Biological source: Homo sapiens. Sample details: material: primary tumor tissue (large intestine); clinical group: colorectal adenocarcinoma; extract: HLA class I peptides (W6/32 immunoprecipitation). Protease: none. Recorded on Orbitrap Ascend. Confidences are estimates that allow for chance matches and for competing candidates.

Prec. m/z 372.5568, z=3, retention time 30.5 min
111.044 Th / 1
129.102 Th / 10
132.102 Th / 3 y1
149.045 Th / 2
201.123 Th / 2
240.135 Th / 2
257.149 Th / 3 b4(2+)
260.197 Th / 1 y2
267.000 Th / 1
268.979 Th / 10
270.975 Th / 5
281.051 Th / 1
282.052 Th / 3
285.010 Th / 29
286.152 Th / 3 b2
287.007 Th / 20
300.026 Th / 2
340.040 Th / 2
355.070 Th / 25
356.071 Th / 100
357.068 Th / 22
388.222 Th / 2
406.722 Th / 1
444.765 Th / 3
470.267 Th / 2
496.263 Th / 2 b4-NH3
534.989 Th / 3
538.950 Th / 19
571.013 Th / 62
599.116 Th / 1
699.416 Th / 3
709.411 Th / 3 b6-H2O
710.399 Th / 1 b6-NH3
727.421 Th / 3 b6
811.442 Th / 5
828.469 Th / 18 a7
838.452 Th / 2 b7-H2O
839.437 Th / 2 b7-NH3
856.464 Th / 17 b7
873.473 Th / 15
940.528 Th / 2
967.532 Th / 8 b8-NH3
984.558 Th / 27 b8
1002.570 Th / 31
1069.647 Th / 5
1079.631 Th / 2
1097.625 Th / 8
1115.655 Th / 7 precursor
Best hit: REARITEKL
Reliability: 99%
PTMs: none; Molecular formula: C47H86N16O15; Mass error: +2.4 ppm; Matched intensity: 20%; Backbone bonds with an ion: 5 of 8; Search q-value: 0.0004; Precursor neutral mass: 1114.649 Da; Order not fixed by the main ion series: R1-E2, A3-R4, I5-T6